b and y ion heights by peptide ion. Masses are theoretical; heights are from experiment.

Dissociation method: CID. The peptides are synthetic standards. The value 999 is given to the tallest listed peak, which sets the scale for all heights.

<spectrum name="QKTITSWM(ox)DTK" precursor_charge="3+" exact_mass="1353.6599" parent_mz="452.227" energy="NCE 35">
<peaks>
<Peak mz="129.084" intensity="36" ion="b2²⁺"/>
<Peak mz="147.113" intensity="69" ion="y1"/>
<Peak mz="179.608" intensity="1" ion="b3²⁺"/>
<Peak mz="248.160" intensity="999" ion="y2"/>
<Peak mz="255.615" intensity="119" ion="y4²⁺"/>
<Peak mz="257.161" intensity="39" ion="b2"/>
<Peak mz="286.674" intensity="152" ion="b5²⁺"/>
<Peak mz="330.190" intensity="82" ion="b6²⁺"/>
<Peak mz="348.655" intensity="363" ion="y5²⁺"/>
<Peak mz="358.208" intensity="48" ion="b3"/>
<Peak mz="363.187" intensity="122" ion="y3"/>
<Peak mz="392.171" intensity="632" ion="y6²⁺"/>
<Peak mz="423.229" intensity="83" ion="b7²⁺"/>
<Peak mz="442.695" intensity="887" ion="y7²⁺"/>
<Peak mz="471.293" intensity="52" ion="b4"/>
<Peak mz="496.747" intensity="112" ion="b8²⁺"/>
<Peak mz="499.237" intensity="73" ion="y8²⁺"/>
<Peak mz="510.223" intensity="459" ion="y4"/>
<Peak mz="549.760" intensity="62" ion="y9²⁺"/>
<Peak mz="554.261" intensity="978" ion="b9²⁺"/>
<Peak mz="572.340" intensity="141" ion="b5"/>
<Peak mz="604.784" intensity="151" ion="b10²⁺"/>
<Peak mz="613.808" intensity="181" ion="y10²⁺"/>
<Peak mz="659.372" intensity="72" ion="b6"/>
<Peak mz="696.302" intensity="412" ion="y5"/>
<Peak mz="783.334" intensity="421" ion="y6"/>
<Peak mz="845.452" intensity="3" ion="b7"/>
<Peak mz="884.382" intensity="49" ion="y7"/>
<Peak mz="992.487" intensity="2" ion="b8"/>
<Peak mz="997.466" intensity="1" ion="y8"/>
<Peak mz="1098.514" intensity="2" ion="y9"/>
</peaks>
</spectrum>

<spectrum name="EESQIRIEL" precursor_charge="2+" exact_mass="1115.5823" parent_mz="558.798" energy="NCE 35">
<peaks>
<Peak mz="259.092" intensity="73" ion="b2"/>
<Peak mz="261.145" intensity="103" ion="y2"/>
<Peak mz="322.211" intensity="5" ion="y5²⁺"/>
<Peak mz="346.124" intensity="46" ion="b3"/>
<Peak mz="372.188" intensity="34" ion="b6²⁺"/>
<Peak mz="374.229" intensity="124" ion="y3"/>
<Peak mz="386.240" intensity="29" ion="y6²⁺"/>
<Peak mz="429.756" intensity="113" ion="y7²⁺"/>
<Peak mz="474.183" intensity="191" ion="b4"/>
<Peak mz="493.251" intensity="999" ion="b8²⁺"/>
<Peak mz="530.330" intensity="957" ion="y4"/>
<Peak mz="587.267" intensity="84" ion="b5"/>
<Peak mz="643.414" intensity="336" ion="y5"/>
<Peak mz="743.368" intensity="99" ion="b6"/>
<Peak mz="771.472" intensity="85" ion="y6"/>
<Peak mz="856.452" intensity="124" ion="b7"/>
<Peak mz="858.504" intensity="216" ion="y7"/>
<Peak mz="985.495" intensity="97" ion="b8"/>
<Peak mz="987.547" intensity="8" ion="y8"/>
</peaks>
</spectrum>

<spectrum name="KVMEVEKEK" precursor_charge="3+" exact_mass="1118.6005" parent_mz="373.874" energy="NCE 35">
<peaks>
<Peak mz="147.113" intensity="88" ion="y1"/>
<Peak mz="180.109" intensity="3" ion="b3²⁺"/>
<Peak mz="202.629" intensity="29" ion="y3²⁺"/>
<Peak mz="228.171" intensity="43" ion="b2"/>
<Peak mz="267.150" intensity="38" ion="y4²⁺"/>
<Peak mz="276.155" intensity="42" ion="y2"/>
<Peak mz="294.165" intensity="56" ion="b5²⁺"/>
<Peak mz="316.684" intensity="506" ion="y5²⁺"/>
<Peak mz="359.211" intensity="88" ion="b3"/>
<Peak mz="381.206" intensity="20" ion="y6²⁺"/>
<Peak mz="404.250" intensity="99" ion="y3"/>
<Peak mz="422.733" intensity="105" ion="b7²⁺"/>
<Peak mz="446.726" intensity="573" ion="y7²⁺"/>
<Peak mz="487.255" intensity="84" ion="b8²⁺"/>
<Peak mz="488.254" intensity="316" ion="b4"/>
<Peak mz="496.260" intensity="999" ion="y8²⁺"/>
<Peak mz="533.293" intensity="142" ion="y4"/>
<Peak mz="587.322" intensity="28" ion="b5"/>
<Peak mz="632.361" intensity="34" ion="y5"/>
<Peak mz="716.365" intensity="9" ion="b6"/>
<Peak mz="761.404" intensity="60" ion="y6"/>
<Peak mz="844.460" intensity="7" ion="b7"/>
</peaks>
</spectrum>

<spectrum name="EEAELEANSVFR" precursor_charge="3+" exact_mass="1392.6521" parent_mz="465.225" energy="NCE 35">
<peaks>
<Peak mz="175.119" intensity="68" ion="y1"/>
<Peak mz="211.132" intensity="17" ion="y3²⁺"/>
<Peak mz="254.648" intensity="17" ion="y4²⁺"/>
<Peak mz="259.092" intensity="61" ion="b2"/>
<Peak mz="322.187" intensity="294" ion="y2"/>
<Peak mz="330.130" intensity="44" ion="b3"/>
<Peak mz="347.188" intensity="260" ion="y6²⁺"/>
<Peak mz="411.709" intensity="747" ion="y7²⁺"/>
<Peak mz="421.256" intensity="230" ion="y3"/>
<Peak mz="459.172" intensity="999" ion="b4"/>
<Peak mz="468.251" intensity="107" ion="y8²⁺"/>
<Peak mz="508.288" intensity="168" ion="y4"/>
<Peak mz="532.772" intensity="524" ion="y9²⁺"/>
<Peak mz="568.291" intensity="264" ion="y10²⁺"/>
<Peak mz="572.256" intensity="104" ion="b5"/>
<Peak mz="622.331" intensity="293" ion="y5"/>
<Peak mz="632.812" intensity="29" ion="y11²⁺"/>
<Peak mz="693.368" intensity="183" ion="y6"/>
<Peak mz="701.299" intensity="313" ion="b6"/>
<Peak mz="772.336" intensity="62" ion="b7"/>
<Peak mz="822.410" intensity="10" ion="y7"/>
<Peak mz="886.379" intensity="15" ion="b8"/>
<Peak mz="973.411" intensity="12" ion="b9"/>
<Peak mz="1072.479" intensity="4" ion="b10"/>
</peaks>
</spectrum>

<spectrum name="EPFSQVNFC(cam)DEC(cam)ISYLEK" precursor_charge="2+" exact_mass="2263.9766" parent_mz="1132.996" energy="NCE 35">
<peaks>
<Peak mz="374.171" intensity="9" ion="b3"/>
<Peak mz="389.239" intensity="220" ion="y3"/>
<Peak mz="461.203" intensity="22" ion="b4"/>
<Peak mz="552.303" intensity="213" ion="y4"/>
<Peak mz="578.763" intensity="9" ion="y9²⁺"/>
<Peak mz="589.262" intensity="39" ion="b5"/>
<Peak mz="639.335" intensity="750" ion="y5"/>
<Peak mz="688.330" intensity="112" ion="b6"/>
<Peak mz="732.313" intensity="8" ion="y11²⁺"/>
<Peak mz="752.419" intensity="174" ion="y6"/>
<Peak mz="789.334" intensity="32" ion="y12²⁺"/>
<Peak mz="802.373" intensity="46" ion="b7"/>
<Peak mz="838.868" intensity="31" ion="y13²⁺"/>
<Peak mz="902.898" intensity="40" ion="y14²⁺"/>
<Peak mz="912.450" intensity="355" ion="y7"/>
<Peak mz="946.414" intensity="237" ion="y15²⁺"/>
<Peak mz="949.441" intensity="82" ion="b8"/>
<Peak mz="1019.948" intensity="99" ion="y16²⁺"/>
<Peak mz="1041.492" intensity="236" ion="y8"/>
<Peak mz="1068.474" intensity="81" ion="y17²⁺"/>
<Peak mz="1109.472" intensity="40" ion="b9"/>
<Peak mz="1156.519" intensity="299" ion="y9"/>
<Peak mz="1224.499" intensity="71" ion="b10"/>
<Peak mz="1316.550" intensity="800" ion="y10"/>
<Peak mz="1353.542" intensity="68" ion="b11"/>
<Peak mz="1463.618" intensity="450" ion="y11"/>
<Peak mz="1513.572" intensity="11" ion="b12"/>
<Peak mz="1577.661" intensity="999" ion="y12"/>
<Peak mz="1626.656" intensity="88" ion="b13"/>
<Peak mz="1676.729" intensity="256" ion="y13"/>
<Peak mz="1713.688" intensity="36" ion="b14"/>
<Peak mz="1804.788" intensity="38" ion="y14"/>
<Peak mz="1876.752" intensity="29" ion="b15"/>
<Peak mz="1891.820" intensity="20" ion="y15"/>
<Peak mz="1989.836" intensity="16" ion="b16"/>
</peaks>
</spectrum>

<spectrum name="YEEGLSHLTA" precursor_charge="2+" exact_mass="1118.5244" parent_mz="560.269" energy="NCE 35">
<peaks>
<Peak mz="191.103" intensity="59" ion="y2"/>
<Peak mz="264.642" intensity="1" ion="y5²⁺"/>
<Peak mz="293.113" intensity="528" ion="b2"/>
<Peak mz="304.187" intensity="16" ion="y3"/>
<Peak mz="321.184" intensity="2" ion="y6²⁺"/>
<Peak mz="408.680" intensity="12" ion="b7²⁺"/>
<Peak mz="414.217" intensity="13" ion="y8²⁺"/>
<Peak mz="422.156" intensity="156" ion="b3"/>
<Peak mz="441.246" intensity="57" ion="y4"/>
<Peak mz="465.222" intensity="61" ion="b8²⁺"/>
<Peak mz="479.177" intensity="52" ion="b4"/>
<Peak mz="515.746" intensity="999" ion="b9²⁺"/>
<Peak mz="528.278" intensity="317" ion="y5"/>
<Peak mz="592.261" intensity="104" ion="b5"/>
<Peak mz="641.362" intensity="51" ion="y6"/>
<Peak mz="679.293" intensity="20" ion="b6"/>
<Peak mz="698.383" intensity="307" ion="y7"/>
<Peak mz="816.352" intensity="63" ion="b7"/>
<Peak mz="827.426" intensity="712" ion="y8"/>
<Peak mz="929.436" intensity="228" ion="b8"/>
<Peak mz="956.468" intensity="46" ion="y9"/>
<Peak mz="1030.484" intensity="24" ion="b9"/>
</peaks>
</spectrum>